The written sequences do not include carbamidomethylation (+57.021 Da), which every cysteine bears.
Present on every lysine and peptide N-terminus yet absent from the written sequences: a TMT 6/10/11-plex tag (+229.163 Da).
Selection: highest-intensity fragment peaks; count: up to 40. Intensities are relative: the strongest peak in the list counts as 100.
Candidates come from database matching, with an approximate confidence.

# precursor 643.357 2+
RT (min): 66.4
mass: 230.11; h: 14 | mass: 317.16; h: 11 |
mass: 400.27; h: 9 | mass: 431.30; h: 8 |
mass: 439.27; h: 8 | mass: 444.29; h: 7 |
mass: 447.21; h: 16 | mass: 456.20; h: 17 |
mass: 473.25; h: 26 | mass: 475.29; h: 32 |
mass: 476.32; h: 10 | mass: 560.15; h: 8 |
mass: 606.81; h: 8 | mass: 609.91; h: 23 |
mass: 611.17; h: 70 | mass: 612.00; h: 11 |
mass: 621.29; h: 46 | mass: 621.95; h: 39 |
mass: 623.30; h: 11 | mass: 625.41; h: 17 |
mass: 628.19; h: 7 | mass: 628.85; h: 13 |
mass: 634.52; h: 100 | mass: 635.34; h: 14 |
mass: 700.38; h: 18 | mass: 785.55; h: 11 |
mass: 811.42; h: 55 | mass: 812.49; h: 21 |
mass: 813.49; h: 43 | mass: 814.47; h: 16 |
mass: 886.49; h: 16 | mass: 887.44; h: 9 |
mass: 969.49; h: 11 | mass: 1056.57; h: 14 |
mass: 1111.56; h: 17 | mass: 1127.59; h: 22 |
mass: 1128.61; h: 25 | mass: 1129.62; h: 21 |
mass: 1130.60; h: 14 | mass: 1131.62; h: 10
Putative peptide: SGTPQLPSNR
Chance of being right: 99%
Mods: only the fixed ones
Calculated mass: 1284.6989 Da
Cleavages seen: 5 of 9
Marked peaks: y4 = 473.25; y7 = 811.42; y9 = 969.49; b1 = 317.16; b3 = 475.29; b5 = 700.38; b6 = 813.49; b9 = 1111.56; y4-NH3 = 456.20; a3 = 447.21; precursor-H2O²⁺ = 634.52; b3+i = 476.32; y7+i = 812.49; b6+i = 814.47

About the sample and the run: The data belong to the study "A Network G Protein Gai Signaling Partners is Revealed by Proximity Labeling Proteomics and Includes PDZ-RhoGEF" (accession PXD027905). The sample was taken from Homo sapiens. The study used BioID2 proximity labeling in intact cells to find proteins that selectively interact with the GTP-bound (active) form of Gαi1. Biotinylated proteins from cells expressing BioID2-tagged Gαi1 constructs, including a constitutively active mutant, were compared by TMT 10-plex quantitative proteomics. All conditions are multiplexed in one pooled, fractionated sample. The enzyme used for digestion was trypsin. Fragment spectra were generated by CID and measured on Orbitrap Fusion. Fragment m/z values are accurate only to about 0.5.